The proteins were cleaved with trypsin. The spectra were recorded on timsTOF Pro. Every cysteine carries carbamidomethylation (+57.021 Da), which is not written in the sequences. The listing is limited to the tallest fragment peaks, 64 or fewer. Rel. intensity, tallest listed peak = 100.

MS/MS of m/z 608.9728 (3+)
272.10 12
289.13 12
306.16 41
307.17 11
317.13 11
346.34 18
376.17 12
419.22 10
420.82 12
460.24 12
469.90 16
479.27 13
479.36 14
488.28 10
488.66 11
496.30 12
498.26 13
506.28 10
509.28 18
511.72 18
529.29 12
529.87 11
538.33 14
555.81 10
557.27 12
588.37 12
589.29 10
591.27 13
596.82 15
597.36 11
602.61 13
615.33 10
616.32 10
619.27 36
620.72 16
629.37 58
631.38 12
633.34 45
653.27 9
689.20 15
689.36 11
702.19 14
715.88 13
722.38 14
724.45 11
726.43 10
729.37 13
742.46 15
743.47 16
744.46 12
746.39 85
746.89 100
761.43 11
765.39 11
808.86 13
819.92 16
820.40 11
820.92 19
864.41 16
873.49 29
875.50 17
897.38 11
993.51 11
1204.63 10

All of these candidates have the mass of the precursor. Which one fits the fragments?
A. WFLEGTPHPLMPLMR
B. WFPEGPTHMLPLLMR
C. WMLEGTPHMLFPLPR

Best fit: B
Compare the matched b and y ions: 4 for A, 7 for B and 5 for C.

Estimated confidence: 99%
Ion assignments: y2 (306.16); y5 (629.37); y6 (742.46); y7 (873.49); y11^2+ (633.34); y13^2+ (746.39); y14^2+ (819.92); y2-NH3 (289.13); y8-NH3 (993.51); y13^2+ iso1 (746.89)